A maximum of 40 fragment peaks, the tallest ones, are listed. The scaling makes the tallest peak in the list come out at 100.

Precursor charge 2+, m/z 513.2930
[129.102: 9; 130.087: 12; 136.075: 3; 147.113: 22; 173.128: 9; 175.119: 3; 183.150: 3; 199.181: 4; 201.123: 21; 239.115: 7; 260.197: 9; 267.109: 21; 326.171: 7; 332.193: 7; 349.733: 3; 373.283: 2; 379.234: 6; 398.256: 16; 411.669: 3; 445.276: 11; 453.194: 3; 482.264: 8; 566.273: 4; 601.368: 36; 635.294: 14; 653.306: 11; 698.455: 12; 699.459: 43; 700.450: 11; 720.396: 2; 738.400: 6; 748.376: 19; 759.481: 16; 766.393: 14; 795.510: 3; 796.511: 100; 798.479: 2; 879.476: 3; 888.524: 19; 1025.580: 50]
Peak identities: precursor = 1025.580, y1 = 147.113, b2 = 267.109, b6-H2O = 748.376, y7 = 888.524, y6 = 759.481, b5-H2O = 635.294, b6 = 766.393, y1-NH3 = 130.087, b5 = 653.306, y1-H2O = 129.102, y2 = 260.197, a2 = 239.115, a6 = 738.400, b4 = 566.273, b3 = 453.194, b7 = 879.476, y3 = 373.283
Match: HEWLSLIK (confident, 99%)
Explained intensity: 43%
Bond coverage: 7 of 7
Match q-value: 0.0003
From protein: T-cell activation inhibitor, mitochondrial (LOC113497789, A0A7E5VYW4)
Order not shown by the fragments: none

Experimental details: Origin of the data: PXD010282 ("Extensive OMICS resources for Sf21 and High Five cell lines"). The study's record names Spodoptera frugiperda and Trichoplusia ni. Recorded for this sample: strain: High Five; material: cells; extract: tryptic peptides, high pH reversed-phase prefractionated; method: MaxQuant Andromeda peak list, HCD FTMS. Cleaved with trypsin. The software merged each recognised isotope cluster into one peak at charge 1.